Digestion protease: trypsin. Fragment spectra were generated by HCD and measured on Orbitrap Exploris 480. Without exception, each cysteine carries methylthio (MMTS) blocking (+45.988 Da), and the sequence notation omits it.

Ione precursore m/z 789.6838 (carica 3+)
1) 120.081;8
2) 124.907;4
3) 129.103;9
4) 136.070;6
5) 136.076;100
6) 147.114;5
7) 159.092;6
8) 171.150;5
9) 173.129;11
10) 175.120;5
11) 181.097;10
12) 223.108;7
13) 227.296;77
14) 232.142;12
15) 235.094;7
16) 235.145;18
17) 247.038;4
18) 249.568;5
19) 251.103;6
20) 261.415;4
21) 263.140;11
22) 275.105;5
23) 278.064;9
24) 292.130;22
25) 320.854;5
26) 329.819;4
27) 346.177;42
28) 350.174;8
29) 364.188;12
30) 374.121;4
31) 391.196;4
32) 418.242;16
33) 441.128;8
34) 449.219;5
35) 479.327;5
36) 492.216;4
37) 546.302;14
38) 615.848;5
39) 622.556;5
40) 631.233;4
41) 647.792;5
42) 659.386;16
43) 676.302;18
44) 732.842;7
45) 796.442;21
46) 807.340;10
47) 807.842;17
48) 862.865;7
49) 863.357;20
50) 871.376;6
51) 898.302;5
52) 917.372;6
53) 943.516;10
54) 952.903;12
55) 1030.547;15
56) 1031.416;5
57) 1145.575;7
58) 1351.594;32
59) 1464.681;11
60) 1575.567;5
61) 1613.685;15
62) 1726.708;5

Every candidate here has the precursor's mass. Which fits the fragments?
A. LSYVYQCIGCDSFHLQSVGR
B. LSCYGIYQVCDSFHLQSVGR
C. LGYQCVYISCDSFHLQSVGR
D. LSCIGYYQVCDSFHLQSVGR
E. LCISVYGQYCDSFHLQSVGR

Answer: A
b and y ions matched in the spectrum: 19 for A, 10 for B, 10 for C, 10 for D and 10 for E.

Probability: 99%
Ions assigned:
| m/z | ion |
|---|---|
| 136.08 | immonium Y |
| 346.18 | b3-H2O |
| 1351.59 | y12 |
| 292.13 | YQ internal |
| 796.44 | y7 |
| 235.15 | YV-CO internal |
| 676.30 | y12 2+ |
| 807.84 | y14 2+ 13C |
| 418.24 | y4 |
| 659.39 | y6 |
| 1613.69 | y14 |
| 1030.55 | y9 |
| 546.30 | y5 |
| 364.19 | b3 |
| 952.90 | y16 2+ |
| 232.14 | y2 |
| 1464.68 | y13 |
| 173.13 | a2 |
| 263.14 | YV internal |
| 807.34 | y14 2+ |
| 943.52 | y8 |
| 278.06 | QC internal |
| 350.17 | SYV internal |
| 441.13 | YQC internal |
| 120.08 | immonium F |
| 732.84 | y13 2+ |
| 1145.58 | y10 |
| 223.11 | SY-CO internal |
| 862.87 | y15-NH3 2+ |
| 251.10 | SY internal |
| 871.38 | y15 2+ |
| 647.79 | y11 2+ |
| 175.12 | y1 |